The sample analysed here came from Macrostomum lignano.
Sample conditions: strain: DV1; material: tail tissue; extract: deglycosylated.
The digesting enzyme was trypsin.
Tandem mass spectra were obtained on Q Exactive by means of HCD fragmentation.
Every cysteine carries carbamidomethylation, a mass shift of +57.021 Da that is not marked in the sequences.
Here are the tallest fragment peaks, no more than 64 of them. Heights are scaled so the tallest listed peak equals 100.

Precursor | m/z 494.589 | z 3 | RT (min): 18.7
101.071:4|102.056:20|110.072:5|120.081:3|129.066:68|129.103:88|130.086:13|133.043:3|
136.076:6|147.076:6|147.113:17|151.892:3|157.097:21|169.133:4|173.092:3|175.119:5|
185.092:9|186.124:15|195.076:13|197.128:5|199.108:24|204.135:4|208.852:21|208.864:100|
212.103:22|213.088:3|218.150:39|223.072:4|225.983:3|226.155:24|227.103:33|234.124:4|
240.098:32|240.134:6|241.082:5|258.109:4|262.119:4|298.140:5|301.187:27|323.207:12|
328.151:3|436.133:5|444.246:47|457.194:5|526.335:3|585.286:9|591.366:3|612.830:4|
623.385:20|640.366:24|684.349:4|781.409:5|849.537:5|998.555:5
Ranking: {"EQPETEKPVPEAK": "99%"}
PTMs: none
Formula: C64H104N16O24
Bond coverage: 6 of 12
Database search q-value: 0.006
Precursor neutral mass: 1480.745 Da
Order not shown by the fragments: E1-Q2, P3-E4, T5-K7, P8-V9, P10-E11
Fragment ions: immonium Q 101.071 | a1 102.056 | y1-H2O 129.103 | y1-NH3 130.086 | y1 147.113 | y2 218.150 | b2-H2O 240.098 | b2-NH3 241.082 | b2 258.109 | internal-PEA 298.140 | internal-PET 328.151 | y4 444.246 | internal-PETE 457.194 | internal-PETEK 585.286 | y11(2+) 612.830 | y6 640.366 | y9 998.555